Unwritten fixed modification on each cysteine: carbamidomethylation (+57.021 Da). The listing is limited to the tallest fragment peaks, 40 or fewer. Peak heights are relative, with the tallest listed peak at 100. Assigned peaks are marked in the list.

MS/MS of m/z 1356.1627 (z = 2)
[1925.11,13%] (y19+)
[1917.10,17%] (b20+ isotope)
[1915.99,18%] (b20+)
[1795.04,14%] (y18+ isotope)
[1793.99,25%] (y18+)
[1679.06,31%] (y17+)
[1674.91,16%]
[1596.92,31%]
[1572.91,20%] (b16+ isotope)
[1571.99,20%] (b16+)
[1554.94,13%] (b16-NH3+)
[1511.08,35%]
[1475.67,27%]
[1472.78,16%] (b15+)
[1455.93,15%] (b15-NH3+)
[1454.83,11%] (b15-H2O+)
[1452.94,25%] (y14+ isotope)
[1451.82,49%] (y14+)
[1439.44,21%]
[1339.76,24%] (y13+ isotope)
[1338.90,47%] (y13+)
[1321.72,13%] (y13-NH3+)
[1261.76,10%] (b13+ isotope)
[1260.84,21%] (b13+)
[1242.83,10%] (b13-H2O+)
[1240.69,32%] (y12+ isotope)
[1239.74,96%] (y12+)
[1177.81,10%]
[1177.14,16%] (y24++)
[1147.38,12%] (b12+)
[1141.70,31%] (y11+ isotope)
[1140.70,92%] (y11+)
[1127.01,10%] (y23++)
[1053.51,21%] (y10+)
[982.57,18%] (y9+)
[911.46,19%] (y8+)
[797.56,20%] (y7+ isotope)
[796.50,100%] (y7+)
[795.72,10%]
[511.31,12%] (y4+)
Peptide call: NMITGAAQMDGGILVVSAADGPMPQTR[Label:13C(6)15N(4)]
Conf.: 99%
Modified residues: a heavy SILAC label on R27
Calculated mass: 2710.3116 Da
Precursor mass error: -0.3 ppm
Explained intensity: 86%
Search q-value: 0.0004
Protein: Elongation factor Tu (tuf, A6QEK0)
Species: Staphylococcus aureus
Measured neutral mass: 2710.311 Da
Order taken from the database: N1-I3, G5-Q8, G21-M23, P24-R27

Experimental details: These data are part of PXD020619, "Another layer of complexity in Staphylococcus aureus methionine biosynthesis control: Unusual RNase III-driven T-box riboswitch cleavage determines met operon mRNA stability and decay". Species: Staphylococcus aureus subsp. aureus str. Newman. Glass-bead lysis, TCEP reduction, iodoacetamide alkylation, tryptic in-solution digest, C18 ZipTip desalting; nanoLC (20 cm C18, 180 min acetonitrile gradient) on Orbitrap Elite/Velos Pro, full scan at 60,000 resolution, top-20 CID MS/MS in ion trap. Experimental condition: strain: Newman; material: cells; medium: chemically defined medium without methionine; treatment: methionine addition after methionine deprivation; dose: 10 mM methionine. Digested with trypsin. Fragment tolerance: 0.5 m/z.